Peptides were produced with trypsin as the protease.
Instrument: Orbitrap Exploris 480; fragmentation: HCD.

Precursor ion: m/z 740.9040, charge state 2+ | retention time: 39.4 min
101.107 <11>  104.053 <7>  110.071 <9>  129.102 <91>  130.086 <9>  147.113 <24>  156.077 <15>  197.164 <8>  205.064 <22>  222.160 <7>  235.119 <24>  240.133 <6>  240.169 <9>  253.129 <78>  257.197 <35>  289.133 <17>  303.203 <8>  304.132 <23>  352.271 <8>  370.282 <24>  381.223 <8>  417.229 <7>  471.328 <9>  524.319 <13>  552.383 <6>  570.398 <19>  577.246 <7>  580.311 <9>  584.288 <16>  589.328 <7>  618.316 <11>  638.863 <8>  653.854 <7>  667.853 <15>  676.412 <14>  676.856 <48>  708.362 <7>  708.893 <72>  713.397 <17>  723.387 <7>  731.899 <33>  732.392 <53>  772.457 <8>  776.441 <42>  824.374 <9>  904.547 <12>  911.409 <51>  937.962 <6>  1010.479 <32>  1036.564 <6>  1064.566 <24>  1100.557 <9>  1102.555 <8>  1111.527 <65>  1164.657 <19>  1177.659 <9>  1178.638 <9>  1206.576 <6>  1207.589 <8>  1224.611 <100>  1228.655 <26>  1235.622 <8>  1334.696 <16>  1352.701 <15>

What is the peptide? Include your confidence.
* KKLTVSDEYNGVK: very high

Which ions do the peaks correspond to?
147.113 (y1); 303.203 (y3); 580.311 (y5); 824.374 (y7); 911.409 (y8); 1010.479 (y9); 1111.527 (y10); 1224.611 (y11); 1352.701 (y12); 676.856 (y12++); 257.197 (b2); 370.282 (b3); 471.328 (b4); 570.398 (b5); 772.457 (b7); 1064.566 (b9); 1235.622 (b11); 618.316 (b11++); 1334.696 (b12); 667.853 (b12++); 129.102 (y1-H2O); 130.086 (y1-NH3); 1207.589 (y11-NH3); 240.169 (b2-NH3); 352.271 (b3-H2O); 552.383 (b5-H2O); 101.107 (a1); 1036.564 (a9); 731.899 (p-H2O++); 732.392 (p-NH3++)